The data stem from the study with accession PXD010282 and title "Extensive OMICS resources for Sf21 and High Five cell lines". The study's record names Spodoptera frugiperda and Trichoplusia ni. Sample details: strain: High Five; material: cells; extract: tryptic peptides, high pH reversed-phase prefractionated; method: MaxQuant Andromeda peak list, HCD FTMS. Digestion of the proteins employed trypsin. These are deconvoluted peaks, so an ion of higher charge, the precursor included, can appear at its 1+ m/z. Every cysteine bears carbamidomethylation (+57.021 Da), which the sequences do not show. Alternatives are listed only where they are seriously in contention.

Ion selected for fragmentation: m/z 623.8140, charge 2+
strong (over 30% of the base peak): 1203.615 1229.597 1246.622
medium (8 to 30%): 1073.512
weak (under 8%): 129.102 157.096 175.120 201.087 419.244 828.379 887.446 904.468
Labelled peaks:
a1: 129.102
b1: 157.096
y1: 175.120
y3: 419.244
b7: 828.379
y7-NH3: 887.446
y7: 904.468
y9-NH3: 1073.512
precursor: 1246.622
Proposed peptides: {"(carb)-IGEAREELMR": "40%"}
Measured neutral mass: 1245.613 Da